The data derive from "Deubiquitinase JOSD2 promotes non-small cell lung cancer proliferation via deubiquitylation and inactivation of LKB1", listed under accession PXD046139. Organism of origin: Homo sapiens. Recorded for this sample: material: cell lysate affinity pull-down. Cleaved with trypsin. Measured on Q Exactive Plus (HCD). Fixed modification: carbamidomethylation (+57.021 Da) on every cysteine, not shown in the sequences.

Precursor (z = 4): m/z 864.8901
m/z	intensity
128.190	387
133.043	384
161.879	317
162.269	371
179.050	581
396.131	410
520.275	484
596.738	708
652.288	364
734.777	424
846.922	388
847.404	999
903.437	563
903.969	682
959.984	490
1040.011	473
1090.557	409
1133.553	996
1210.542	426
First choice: KEYVCQLCEKPGSLLLCEGPCCGAFHLAC
Confidence: high, 90%
Theoretical neutral mass: 3455.5263 Da
Cleavages seen: 8 of 28
Species: Homo sapiens
Measured neutral mass: 3455.531 Da
Peptide ends: one end was not made by the enzyme
Order taken from the database: K1-V4, C5-E9, K10-L14, E18-G19, P20-A28
Fragment ions: 133.043 [immonium C(cam)]; 179.050 [y1]; 520.275 [b4]; 596.738 [y10^2+]; 846.922 [b14^2+]; 903.437 [b15^2+]; 959.984 [b16^2+]; 1040.011 [b17^2+]; 1210.542 [b9]